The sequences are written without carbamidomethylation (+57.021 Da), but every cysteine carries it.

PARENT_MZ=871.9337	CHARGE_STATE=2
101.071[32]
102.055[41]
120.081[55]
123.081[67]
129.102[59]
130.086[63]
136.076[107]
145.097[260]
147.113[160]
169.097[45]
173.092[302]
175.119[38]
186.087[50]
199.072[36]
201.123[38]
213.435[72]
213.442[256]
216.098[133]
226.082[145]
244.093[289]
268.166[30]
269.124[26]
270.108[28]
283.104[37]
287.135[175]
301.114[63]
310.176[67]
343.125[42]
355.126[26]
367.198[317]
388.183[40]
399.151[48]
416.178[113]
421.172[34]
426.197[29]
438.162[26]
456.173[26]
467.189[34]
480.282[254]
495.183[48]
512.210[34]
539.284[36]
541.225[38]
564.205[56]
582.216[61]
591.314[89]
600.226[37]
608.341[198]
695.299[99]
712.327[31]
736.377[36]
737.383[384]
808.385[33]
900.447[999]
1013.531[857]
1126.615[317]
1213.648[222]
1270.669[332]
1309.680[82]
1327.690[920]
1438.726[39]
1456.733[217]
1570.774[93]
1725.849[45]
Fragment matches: imm(Q) (101.071), imm(E) (102.055), y1-H2O (129.102), y1-NH3 (130.086), imm(Y) (136.076), a2 (145.097), y1 (147.113), b2 (173.092), AN internal (186.087), SL internal (201.123), NE-CO internal (216.098), NE-H2O internal (226.082), NE internal (244.093), b3-H2O (269.124), b3-NH3 (270.108), NEG-H2O internal (283.104), b3 (287.135), NEG internal (301.114), y2 (310.176), y3 (367.198), a4 (388.183), b4-NH3 (399.151), b4 (416.178), YEQ internal (421.172), b5-NH3 (456.173), y4 (480.282), b6-H2O (512.210), y5-NH3 (591.314), b7-NH3 (600.226), y5 (608.341), b8-H2O (712.327), y6 (737.383), y7 (900.447), y8 (1013.531), y9 (1126.615), y10 (1213.648), y11 (1270.669), y12-H2O (1309.680), y12 (1327.690), y13-H2O (1438.726), y13 (1456.733), y14 (1570.774)
Proposed peptides:
1. TANEGGSLLYEQLGYK: very high, 99%
Modified residues: none; Molecular formula: C77H119N19O27; Theoretical neutral mass: 1741.8523 Da; Bond coverage: 14 of 15; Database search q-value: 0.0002; Protein match: Sodium-coupled neutral amino acid symporter 2 (SLC38A2, Q96QD8); Species: Homo sapiens

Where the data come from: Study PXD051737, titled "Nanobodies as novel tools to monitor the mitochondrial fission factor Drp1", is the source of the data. Sampled organism(s): Homo sapiens. Sample details: strain: HEK293; material: cell lysate pull-down (bound fraction); extract: nanotrap immunoprecipitation. Proteins were cut into peptides with trypsin. These spectra were measured on Q Exactive HF. Peaks come from MaxQuant's processed lists, in which most multiply charged fragments are given as 1+.